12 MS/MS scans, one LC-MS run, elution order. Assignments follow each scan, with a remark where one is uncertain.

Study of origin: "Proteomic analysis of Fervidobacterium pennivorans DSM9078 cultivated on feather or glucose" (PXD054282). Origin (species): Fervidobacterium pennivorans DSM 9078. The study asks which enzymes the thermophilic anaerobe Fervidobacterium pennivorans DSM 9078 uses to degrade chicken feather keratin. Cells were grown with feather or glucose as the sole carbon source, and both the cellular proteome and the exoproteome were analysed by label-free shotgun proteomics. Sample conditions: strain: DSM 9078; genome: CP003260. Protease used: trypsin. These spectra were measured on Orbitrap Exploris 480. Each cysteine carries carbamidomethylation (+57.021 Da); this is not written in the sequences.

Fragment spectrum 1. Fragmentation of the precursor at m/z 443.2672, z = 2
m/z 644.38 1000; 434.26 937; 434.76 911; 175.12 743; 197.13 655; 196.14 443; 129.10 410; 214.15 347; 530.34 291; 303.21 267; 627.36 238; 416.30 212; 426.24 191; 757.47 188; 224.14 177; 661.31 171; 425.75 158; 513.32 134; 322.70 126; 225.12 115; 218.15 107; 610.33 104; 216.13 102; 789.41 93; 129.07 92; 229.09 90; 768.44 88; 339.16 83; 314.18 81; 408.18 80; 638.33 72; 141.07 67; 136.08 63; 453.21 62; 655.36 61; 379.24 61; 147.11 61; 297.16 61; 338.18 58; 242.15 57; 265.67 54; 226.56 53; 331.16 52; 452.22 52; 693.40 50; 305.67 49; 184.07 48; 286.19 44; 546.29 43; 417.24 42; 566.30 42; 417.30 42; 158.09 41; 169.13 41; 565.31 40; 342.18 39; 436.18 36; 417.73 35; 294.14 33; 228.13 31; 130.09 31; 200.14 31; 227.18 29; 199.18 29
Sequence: QLNNLKR
Conf.: near certain, 99%
Not ruled out: none close
Ions assigned:
158.09  y1-NH3
175.12  y1
200.14  internal LN-CO
214.15  a2
224.14  b2-H2O
225.12  b2-NH3
228.13  internal LN
229.09  internal NN
242.15  b2
265.67  y4++
286.19  y2-NH3
303.21  y2
314.18  y5-NH3++
322.70  y5++
338.18  b3-H2O
339.16  b3-NH3
342.18  internal LNN
379.24  y6++
416.30  y3
434.26  precursor-H2O++
434.76  precursor-NH3++
452.22  b4-H2O
453.21  b4-NH3
513.32  y4-NH3
530.34  y4
565.31  b5-H2O
566.30  b5-NH3
627.36  y5-NH3
644.38  y5
693.40  b6-H2O
757.47  y6

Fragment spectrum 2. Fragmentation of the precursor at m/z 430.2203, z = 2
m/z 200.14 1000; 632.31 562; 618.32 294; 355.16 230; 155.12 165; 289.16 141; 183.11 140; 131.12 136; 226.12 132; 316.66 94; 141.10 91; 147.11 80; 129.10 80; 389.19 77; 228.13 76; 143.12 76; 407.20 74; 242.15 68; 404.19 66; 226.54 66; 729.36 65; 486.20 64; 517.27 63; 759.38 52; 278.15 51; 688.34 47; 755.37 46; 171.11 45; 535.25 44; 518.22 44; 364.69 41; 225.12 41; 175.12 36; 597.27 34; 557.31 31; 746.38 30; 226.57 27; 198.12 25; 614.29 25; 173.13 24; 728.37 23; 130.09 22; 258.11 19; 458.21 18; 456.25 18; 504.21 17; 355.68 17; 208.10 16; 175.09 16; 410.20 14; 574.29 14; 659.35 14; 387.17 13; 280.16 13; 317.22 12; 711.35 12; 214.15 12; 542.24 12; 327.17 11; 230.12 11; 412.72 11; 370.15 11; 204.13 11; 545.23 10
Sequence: NIPQEMK
Conf.: near certain, 99%
Not ruled out: none close
Ions assigned:
129.10  y1-H2O
130.09  y1-NH3
147.11  y1
198.12  internal PQ-CO
200.14  a2
226.12  internal PQ
228.13  b2
230.12  internal QE-CO
258.11  internal QE
278.15  y2
316.66  y5++
355.16  internal PQE
364.69  y6-NH3++
407.20  y3
486.20  internal PQEM
535.25  y4
614.29  y5-H2O
632.31  y5
728.37  y6-NH3

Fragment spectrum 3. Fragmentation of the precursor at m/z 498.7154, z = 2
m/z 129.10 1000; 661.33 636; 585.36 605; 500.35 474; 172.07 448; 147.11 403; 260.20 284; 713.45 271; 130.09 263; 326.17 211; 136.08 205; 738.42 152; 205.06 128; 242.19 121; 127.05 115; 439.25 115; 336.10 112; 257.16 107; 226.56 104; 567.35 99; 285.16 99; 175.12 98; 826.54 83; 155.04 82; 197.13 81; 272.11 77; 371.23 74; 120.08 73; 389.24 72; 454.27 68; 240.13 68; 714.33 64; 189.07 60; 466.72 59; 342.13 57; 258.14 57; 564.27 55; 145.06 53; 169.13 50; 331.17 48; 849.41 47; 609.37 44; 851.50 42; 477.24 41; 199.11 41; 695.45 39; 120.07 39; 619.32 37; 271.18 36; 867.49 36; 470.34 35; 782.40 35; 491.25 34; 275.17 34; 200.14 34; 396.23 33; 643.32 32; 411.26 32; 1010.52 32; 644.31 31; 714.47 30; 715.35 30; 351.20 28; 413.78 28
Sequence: M[Oxidation]GMPSTGSGR
Conf.: likely, 70%
Not ruled out: MGM[Oxidation]PSTGSGR (long shot, 20%)
Ions assigned (first sequence):
175.12  y1
205.06  b2
272.11  b3-CH4SO
331.17  y7++
336.10  b3
466.72  precursor-CH4SO++
477.24  y5
564.27  y6
643.32  y7-H2O
661.33  y7
Likely co-fragmented peptide: GNIKPVELK/2 at m/z 499.31, with y1 147.11, b2 172.07, y2 260.20, b3 285.16, y3 389.24, y5 585.36, b6 609.37, y6 713.45, b7 738.42, y7 826.54

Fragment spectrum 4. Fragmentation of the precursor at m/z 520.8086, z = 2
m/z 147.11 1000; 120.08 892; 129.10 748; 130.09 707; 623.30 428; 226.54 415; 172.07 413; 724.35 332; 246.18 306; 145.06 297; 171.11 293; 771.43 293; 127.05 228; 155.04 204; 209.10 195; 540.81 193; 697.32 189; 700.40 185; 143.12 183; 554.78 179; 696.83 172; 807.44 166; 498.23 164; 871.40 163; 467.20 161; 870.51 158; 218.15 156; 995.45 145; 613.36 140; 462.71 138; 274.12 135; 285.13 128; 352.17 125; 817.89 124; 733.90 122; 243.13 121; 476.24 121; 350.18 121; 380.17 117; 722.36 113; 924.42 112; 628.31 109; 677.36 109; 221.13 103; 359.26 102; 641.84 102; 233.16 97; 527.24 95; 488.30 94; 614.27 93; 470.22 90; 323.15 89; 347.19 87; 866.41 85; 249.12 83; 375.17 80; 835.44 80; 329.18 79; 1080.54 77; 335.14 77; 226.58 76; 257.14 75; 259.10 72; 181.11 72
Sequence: VAVASPEVIR
Conf.: very likely, 90%
Not ruled out: none close
Ions assigned:
143.12  a2
171.11  b2
613.36  y5
700.40  y6
771.43  y7
Likely co-fragmented peptide: GNFTFEEAK/2 at m/z 521.75, with y1 147.11, b2 172.07, y2 218.15, y3 347.19, y4 476.24, y5 623.30, y6 724.35

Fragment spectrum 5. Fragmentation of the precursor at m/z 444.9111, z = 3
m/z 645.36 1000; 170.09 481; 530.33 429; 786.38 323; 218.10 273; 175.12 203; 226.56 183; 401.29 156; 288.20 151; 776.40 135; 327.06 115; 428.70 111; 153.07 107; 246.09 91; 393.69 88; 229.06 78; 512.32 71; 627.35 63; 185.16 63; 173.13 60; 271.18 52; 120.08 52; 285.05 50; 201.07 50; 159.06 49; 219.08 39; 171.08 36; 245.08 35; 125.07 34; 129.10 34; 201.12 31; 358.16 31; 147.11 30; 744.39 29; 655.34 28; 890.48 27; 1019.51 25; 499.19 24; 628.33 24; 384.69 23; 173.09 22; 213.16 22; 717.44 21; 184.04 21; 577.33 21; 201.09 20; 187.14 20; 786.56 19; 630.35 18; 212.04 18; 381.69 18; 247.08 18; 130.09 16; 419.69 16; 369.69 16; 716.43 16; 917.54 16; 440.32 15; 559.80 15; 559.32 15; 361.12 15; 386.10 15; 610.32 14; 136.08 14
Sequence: LTVEELCNKVK
Conf.: very likely, 90%
Not ruled out: none close
Ions assigned:
129.10  y1-H2O
130.09  y1-NH3
147.11  y1
187.14  a2
559.80  y9++
610.32  y10++
744.39  y6-NH3
890.48  y7
1019.51  y8
Likely co-fragmented peptide: NMDEILR/2 at m/z 445.72, with y1 175.12, b2 246.09, y2 288.20, b3 361.12, y3 401.29, y4 530.33, y5 645.36, y6 776.40

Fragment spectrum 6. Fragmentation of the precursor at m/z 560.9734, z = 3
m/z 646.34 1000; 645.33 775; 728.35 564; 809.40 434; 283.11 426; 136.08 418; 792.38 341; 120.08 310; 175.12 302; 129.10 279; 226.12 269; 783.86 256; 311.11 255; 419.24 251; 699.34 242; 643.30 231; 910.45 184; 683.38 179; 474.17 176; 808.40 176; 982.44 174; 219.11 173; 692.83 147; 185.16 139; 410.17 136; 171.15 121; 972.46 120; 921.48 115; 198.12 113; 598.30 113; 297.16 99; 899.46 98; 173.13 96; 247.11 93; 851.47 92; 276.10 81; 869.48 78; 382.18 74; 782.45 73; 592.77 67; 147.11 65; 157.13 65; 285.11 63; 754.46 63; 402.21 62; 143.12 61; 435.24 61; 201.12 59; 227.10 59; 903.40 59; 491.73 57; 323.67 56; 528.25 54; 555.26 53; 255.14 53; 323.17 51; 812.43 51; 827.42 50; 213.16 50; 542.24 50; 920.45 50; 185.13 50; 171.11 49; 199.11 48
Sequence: ALRGDLGVSITYYPR
Conf.: near certain, 99%
Not ruled out: none close
Ions assigned:
136.08  Y immonium
157.13  a2
175.12  y1
185.13  b2
255.14  y2-NH3
435.24  y3
598.30  y4
683.38  b7
699.34  y5
782.45  b8
812.43  y6
851.47  b9-H2O
869.48  b9
899.46  y7
Likely co-fragmented peptide: M[Oxidation]YYPEPFR/2 at m/z 559.75, with b2 311.11, y3 419.24, b3 474.17, y5 645.33, y6 808.40

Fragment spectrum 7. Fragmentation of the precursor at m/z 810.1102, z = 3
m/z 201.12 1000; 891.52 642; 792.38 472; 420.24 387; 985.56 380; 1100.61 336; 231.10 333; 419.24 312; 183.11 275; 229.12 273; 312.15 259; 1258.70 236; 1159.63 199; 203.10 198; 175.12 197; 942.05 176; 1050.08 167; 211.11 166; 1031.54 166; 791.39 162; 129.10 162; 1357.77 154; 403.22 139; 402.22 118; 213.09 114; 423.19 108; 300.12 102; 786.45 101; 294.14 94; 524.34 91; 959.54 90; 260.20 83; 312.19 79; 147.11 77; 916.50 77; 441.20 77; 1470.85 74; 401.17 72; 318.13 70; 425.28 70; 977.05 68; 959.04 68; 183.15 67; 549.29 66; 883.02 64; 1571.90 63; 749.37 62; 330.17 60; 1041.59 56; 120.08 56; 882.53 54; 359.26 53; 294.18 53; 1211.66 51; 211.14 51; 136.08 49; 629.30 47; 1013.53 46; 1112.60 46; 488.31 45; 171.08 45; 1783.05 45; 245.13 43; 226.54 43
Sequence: EVTESTPLTLVVKDENGKEVLK
Conf.: near certain, 99%
Not ruled out: none close
Ions assigned:
129.10  y1-H2O
147.11  y1
183.15  internal PL-CO
201.12  a2
203.10  internal TE-CO
211.11  b2-H2O
211.14  internal PL
213.09  internal TE-H2O
229.12  b2
231.10  internal TE
260.20  y2
294.18  internal TPL-H2O
300.12  internal TES-H2O
312.15  b3-H2O
312.19  internal TPL
318.13  internal TES
330.17  b3
359.26  y3
425.28  internal PLTL
441.20  b4-H2O
488.31  y4
524.34  internal PLTLV
786.45  y14++
891.52  y16++
916.50  y8
942.05  y17++
977.05  y18-NH3++
985.56  y18++
1013.53  y9-H2O
1031.54  y9
1050.08  y19++
1100.61  y20++
1159.63  y10
1258.70  y11
1357.77  y12
1470.85  y13
1571.90  y14

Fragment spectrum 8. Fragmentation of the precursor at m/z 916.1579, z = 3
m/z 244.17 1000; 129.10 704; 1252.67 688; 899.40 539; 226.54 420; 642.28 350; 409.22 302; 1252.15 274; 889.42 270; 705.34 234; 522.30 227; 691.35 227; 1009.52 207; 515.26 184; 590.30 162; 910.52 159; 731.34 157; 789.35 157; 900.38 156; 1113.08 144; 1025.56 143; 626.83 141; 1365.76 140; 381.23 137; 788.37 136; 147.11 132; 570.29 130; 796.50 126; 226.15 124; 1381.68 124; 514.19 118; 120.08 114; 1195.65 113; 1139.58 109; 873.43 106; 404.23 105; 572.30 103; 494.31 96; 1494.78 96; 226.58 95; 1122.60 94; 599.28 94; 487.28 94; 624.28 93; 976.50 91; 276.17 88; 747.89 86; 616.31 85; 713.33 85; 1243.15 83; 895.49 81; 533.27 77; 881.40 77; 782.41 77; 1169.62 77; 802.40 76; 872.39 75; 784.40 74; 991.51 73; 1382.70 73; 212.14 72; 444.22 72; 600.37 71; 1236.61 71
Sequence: TGLHIGTSKEDLEIGGLDNPVIKDPK
Conf.: near certain, 99%
Not ruled out: none close
Ions assigned:
129.10  y1-H2O
147.11  y1
226.15  y2-H2O
244.17  y2
381.23  a4
409.22  b4
487.28  y4
494.31  a5
522.30  b5
570.29  b11++
600.37  y5
626.83  b12++
691.35  b13++
747.89  b14++
796.50  y7
895.49  b9
1025.56  y9
1113.08  y21++
1139.58  b11
1169.62  y22++
1195.65  y11
1243.15  b24-H2O++
1252.15  b24++
1252.67  b12
1365.76  y13
1381.68  b13
1494.78  b14

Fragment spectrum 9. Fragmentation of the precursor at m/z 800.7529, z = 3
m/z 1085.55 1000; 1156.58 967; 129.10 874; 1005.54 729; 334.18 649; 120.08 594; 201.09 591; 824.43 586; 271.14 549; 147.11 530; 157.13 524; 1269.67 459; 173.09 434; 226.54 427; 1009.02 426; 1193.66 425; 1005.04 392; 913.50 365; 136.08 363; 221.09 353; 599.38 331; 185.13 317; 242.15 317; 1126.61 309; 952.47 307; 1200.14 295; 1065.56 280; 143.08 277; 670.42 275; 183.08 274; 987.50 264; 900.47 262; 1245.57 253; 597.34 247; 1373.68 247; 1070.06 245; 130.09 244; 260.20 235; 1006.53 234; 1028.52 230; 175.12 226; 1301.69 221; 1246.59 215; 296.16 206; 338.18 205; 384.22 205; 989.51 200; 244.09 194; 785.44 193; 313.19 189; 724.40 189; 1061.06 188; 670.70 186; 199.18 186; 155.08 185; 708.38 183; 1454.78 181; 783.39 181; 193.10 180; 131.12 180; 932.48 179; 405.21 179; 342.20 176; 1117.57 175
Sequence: AAQLLDSISKKEEYPFLEYR
Conf.: near certain, 99%
Not ruled out: none close
Ions assigned:
120.08  F immonium
136.08  Y immonium
143.08  b2
175.12  y1
271.14  b3
313.19  internal AQL
338.18  y2
342.20  internal LLD
384.22  b4
824.43  y6
952.47  y15++
987.50  y7
1009.02  y16++
1065.56  y17++
1156.58  y19-NH3++
1245.57  y9
1373.68  y10

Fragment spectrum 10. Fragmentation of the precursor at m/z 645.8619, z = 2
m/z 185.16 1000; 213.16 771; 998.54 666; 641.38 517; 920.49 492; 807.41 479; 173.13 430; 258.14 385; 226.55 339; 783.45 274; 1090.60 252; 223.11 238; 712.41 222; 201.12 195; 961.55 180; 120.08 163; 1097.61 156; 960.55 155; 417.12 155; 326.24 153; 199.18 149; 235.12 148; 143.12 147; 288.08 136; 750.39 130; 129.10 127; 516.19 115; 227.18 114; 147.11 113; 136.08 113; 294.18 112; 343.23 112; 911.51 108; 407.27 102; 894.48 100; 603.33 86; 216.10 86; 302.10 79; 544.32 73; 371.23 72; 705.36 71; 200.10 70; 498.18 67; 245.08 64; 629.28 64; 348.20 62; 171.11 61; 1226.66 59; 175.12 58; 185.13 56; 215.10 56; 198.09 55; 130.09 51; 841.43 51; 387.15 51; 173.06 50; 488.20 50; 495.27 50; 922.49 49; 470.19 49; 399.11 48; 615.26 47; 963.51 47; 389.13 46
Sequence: TVGIIGFGNIGSR
Conf.: near certain, 99%
Not ruled out: none close
Ions assigned:
120.08  F immonium
173.13  a2
175.12  y1
201.12  b2
258.14  b3
343.23  a4
371.23  b4
603.33  y6
750.39  y7
807.41  y8
920.49  y9
1090.60  y11
Likely co-fragmented peptide: VLIVDGDEVSQAAPHLFK/3 at m/z 646.68, with y1 147.11, b2 213.16, y2 294.18, b3 326.24, y3 407.27, y4 544.32, y5 641.38, y6 712.41, y7 783.45, b8 841.43, y8 911.51, y9 998.54, y10 1097.61, y11 1226.66

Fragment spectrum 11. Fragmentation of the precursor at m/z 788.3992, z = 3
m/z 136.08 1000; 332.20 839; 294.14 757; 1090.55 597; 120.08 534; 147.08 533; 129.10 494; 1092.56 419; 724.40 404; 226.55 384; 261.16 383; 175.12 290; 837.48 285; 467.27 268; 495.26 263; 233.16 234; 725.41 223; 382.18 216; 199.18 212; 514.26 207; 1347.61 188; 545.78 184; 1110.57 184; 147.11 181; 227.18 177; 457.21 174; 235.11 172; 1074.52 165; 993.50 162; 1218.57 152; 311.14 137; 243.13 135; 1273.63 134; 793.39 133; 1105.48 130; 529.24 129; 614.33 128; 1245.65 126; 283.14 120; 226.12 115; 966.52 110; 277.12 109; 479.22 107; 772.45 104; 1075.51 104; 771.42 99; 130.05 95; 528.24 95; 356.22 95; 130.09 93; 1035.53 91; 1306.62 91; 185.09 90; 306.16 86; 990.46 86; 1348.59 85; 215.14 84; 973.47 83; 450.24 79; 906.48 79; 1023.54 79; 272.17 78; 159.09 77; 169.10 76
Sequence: REDIPLLEGSYPSINTVSNMK
Conf.: near certain, 99%
Not ruled out: none close
Ions assigned:
129.10  y1-H2O
130.09  y1-NH3
136.08  Y immonium
147.11  y1
306.16  b5++
356.22  internal LLE
514.26  b4
545.78  y10++
724.40  b6
793.39  y7
837.48  b7
906.48  y8
966.52  b8
993.50  y9
1023.54  b9
1090.55  y10
1092.56  b10-H2O
1110.57  b10
1245.65  a11
1273.63  b11

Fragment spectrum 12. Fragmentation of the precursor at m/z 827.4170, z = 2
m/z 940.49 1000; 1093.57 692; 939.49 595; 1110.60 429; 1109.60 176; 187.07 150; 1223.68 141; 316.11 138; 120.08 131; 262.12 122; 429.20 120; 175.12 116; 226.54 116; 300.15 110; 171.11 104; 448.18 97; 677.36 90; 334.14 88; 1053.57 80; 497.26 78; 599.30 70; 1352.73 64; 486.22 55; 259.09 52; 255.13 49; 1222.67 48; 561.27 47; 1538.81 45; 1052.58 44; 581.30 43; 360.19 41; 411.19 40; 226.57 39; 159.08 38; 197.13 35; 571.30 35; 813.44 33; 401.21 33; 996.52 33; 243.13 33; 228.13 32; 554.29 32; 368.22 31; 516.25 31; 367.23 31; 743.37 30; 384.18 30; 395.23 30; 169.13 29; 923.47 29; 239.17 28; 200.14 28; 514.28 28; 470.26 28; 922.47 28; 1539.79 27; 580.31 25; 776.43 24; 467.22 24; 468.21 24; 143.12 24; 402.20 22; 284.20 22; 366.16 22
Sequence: DAFNIPGYVPEYIR
Conf.: near certain, 99%
Not ruled out: none close
Ions assigned:
120.08  F immonium
159.08  a2
175.12  y1
187.07  b2
334.14  b3
360.19  internal YVP
448.18  b4
561.27  b5
580.31  y4
677.36  y5
776.43  y6
922.47  y7-NH3
923.47  y7-NH3 13C
939.49  y7
996.52  y8
1093.57  y9
1538.81  y13
Likely co-fragmented peptide: IGEELGIPVYLYER/2 at m/z 825.94, with b2 171.11, b3 300.15, b4 429.20, y3 467.22, b6 599.30, y5 743.37, y8 1052.58, y9 1109.60, y10 1222.67